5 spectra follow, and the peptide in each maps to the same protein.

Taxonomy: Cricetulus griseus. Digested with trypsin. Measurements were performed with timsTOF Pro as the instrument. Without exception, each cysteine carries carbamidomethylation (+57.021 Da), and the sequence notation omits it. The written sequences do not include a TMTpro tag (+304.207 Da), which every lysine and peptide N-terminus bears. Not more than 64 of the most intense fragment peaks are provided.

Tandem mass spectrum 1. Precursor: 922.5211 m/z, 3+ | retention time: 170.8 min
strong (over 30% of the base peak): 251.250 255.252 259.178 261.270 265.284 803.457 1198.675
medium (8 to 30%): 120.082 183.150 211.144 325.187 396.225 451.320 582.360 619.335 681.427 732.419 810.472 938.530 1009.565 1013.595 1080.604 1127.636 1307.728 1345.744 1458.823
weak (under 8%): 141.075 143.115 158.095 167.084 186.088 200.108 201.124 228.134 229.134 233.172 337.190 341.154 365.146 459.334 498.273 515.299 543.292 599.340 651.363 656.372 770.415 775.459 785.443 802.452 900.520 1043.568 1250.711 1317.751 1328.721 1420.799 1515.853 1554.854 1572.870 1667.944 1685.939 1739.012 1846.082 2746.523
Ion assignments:
y1 +K: 451.320
y2 +M: 582.360
y3 +V: 681.427
y4 +E: 810.472
y5 +Q: 938.530
y6 +A: 1009.565
y7 +A: 1080.604
y9 +GL: 1250.711
y10 +G: 1307.728
b4: 619.335
b5 +L: 732.419
b6 +A: 803.457
b8 +PI: 1013.595
b9 +N: 1127.636
b10 +A: 1198.675
b11 +F: 1345.744
b12 +I: 1458.823
b13 +G: 1515.853
b14 +G: 1572.870
b15 +L: 1685.939
b6-H2O: 785.443
b11-NH3: 1328.721
b14-H2O: 1554.854
b15-H2O: 1667.944
a6: 775.459
a11: 1317.751
PI-CO internal: 183.150
NA internal: 186.088
PI internal: 211.144
IN internal: 228.134
PIN internal: 325.187
APIN internal: 396.225
PINAF internal: 543.292
PINAFI internal: 656.372
imm(F): 120.082
Interpretation: AAGDLAPINAFIGGLAAQEVMK (prob. 0.99)

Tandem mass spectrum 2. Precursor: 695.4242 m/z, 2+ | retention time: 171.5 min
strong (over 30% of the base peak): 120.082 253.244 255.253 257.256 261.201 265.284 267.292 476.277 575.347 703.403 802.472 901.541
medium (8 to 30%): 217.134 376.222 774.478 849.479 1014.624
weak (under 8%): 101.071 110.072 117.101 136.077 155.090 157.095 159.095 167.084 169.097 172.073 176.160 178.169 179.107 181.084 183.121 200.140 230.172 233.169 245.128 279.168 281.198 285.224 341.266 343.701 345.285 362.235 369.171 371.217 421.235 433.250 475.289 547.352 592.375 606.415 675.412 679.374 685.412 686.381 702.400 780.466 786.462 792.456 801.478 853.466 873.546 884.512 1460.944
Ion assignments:
y2 +FL: 279.168
y3 +P: 376.222
b1 +G: 362.235
b2 +N: 476.277
b3 +V: 575.347
b4 +Q: 703.403
b5 +V: 802.472
b6 +V: 901.541
b7 +I: 1014.624
b4-NH3: 686.381
b6-NH3: 884.512
a3: 547.352
a4: 675.412
a5: 774.478
a6: 873.546
PF-CO internal: 217.134
PF internal: 245.128
imm(Q): 101.071
imm(F): 120.082
Interpretation: GNVQVVIPFL (prob. 0.99)

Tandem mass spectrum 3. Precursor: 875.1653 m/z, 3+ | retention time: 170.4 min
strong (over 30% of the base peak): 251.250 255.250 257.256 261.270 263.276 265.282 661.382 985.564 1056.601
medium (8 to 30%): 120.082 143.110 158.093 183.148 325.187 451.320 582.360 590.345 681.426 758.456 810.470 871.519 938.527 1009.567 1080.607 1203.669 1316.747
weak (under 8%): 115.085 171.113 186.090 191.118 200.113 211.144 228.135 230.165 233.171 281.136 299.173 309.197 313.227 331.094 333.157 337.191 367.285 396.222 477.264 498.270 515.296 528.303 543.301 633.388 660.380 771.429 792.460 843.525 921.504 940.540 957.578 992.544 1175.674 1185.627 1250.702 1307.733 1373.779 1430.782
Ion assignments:
y1 +K: 451.320
y2 +M: 582.360
y3 +V: 681.426
y4 +E: 810.470
y5 +Q: 938.527
y6 +A: 1009.567
y7 +A: 1080.607
y9 +GL: 1250.702
y10 +G: 1307.733
b2 +GD: 477.264
b3 +L: 590.345
b4 +A: 661.382
b6 +PI: 871.519
b7 +N: 985.564
b8 +A: 1056.601
b9 +F: 1203.669
b10 +I: 1316.747
b11 +G: 1373.779
b12 +G: 1430.782
y4-H2O: 792.460
y5-NH3: 921.504
y6-NH3: 992.544
y8-H2O: 1175.674
a4: 633.388
a6: 843.525
IG internal: 171.113
PI-CO internal: 183.148
PI internal: 211.144
IN internal: 228.135
INA internal: 299.173
PIN internal: 325.187
NAF internal: 333.157
APIN internal: 396.222
imm(F): 120.082
Interpretation: GDLAPINAFIGGLAAQEVMK (prob. 0.99)

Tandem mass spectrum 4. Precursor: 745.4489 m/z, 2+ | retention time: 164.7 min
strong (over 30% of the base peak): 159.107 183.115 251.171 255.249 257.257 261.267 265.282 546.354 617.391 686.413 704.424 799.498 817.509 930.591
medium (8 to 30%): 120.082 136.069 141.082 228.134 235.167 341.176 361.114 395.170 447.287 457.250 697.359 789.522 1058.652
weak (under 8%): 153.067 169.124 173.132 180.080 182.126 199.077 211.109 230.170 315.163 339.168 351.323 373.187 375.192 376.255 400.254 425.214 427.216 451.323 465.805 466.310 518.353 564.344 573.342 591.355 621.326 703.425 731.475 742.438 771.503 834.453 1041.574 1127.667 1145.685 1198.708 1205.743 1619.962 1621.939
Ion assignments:
b1 +A: 376.255
b2 +A: 447.287
b3 +V: 546.354
b4 +A: 617.391
b5 +S: 704.424
b6 +L: 817.509
b7 +L: 930.591
b8 +Q: 1058.652
b9 +S: 1145.685
y2-H2O: 228.134
b5-H2O: 686.413
b6-H2O: 799.498
b9-H2O: 1127.667
a3: 518.353
QSV internal: 315.163
Interpretation: AAVASLLQSVQV (prob. 0.99)

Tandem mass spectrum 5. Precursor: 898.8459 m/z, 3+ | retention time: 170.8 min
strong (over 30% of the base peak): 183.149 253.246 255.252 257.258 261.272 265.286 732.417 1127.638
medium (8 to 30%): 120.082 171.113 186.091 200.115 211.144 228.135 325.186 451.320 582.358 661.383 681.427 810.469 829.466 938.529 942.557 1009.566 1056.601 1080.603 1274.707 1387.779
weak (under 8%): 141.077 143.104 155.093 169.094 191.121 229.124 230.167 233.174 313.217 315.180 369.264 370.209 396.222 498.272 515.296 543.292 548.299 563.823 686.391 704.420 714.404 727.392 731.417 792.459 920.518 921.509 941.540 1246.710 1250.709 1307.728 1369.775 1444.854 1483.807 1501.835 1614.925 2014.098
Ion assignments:
y1 +K: 451.320
y2 +M: 582.358
y3 +V: 681.427
y4 +E: 810.469
y5 +Q: 938.529
y6 +A: 1009.566
y7 +A: 1080.603
y9 +GL: 1250.709
y10 +G: 1307.728
b3 +AGD: 548.299
b4 +L: 661.383
b5 +A: 732.417
b6 +P: 829.466
b7 +I: 942.557
b8 +N: 1056.601
b9 +A: 1127.638
b10 +F: 1274.707
b11 +I: 1387.779
b13 +GG: 1501.835
b14 +L: 1614.925
b18: 2014.098
y4-H2O: 792.459
y5-H2O: 920.518
y5-NH3: 921.509
b5-H2O: 714.404
b11-H2O: 1369.775
a10: 1246.710
IG internal: 171.113
PI-CO internal: 183.149
PI internal: 211.144
IN internal: 228.135
PIN internal: 325.186
APIN internal: 396.222
PINAF internal: 543.292
imm(F): 120.082
Interpretation: AGDLAPINAFIGGLAAQEVMK (prob. 0.99)

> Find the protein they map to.
Ubiquitin-like modifier-activating enzyme 1 (Uba1, G3IBG3).

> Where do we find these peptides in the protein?
AAGDLAPINAFIGGLAAQEVMK (390-411), AGDLAPINAFIGGLAAQEVMK (391-411), GDLAPINAFIGGLAAQEVMK (392-411), GNVQVVIPFL (605-614), AAVASLLQSVQV (785-796).

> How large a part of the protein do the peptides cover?
44 of 1058 residues (4%).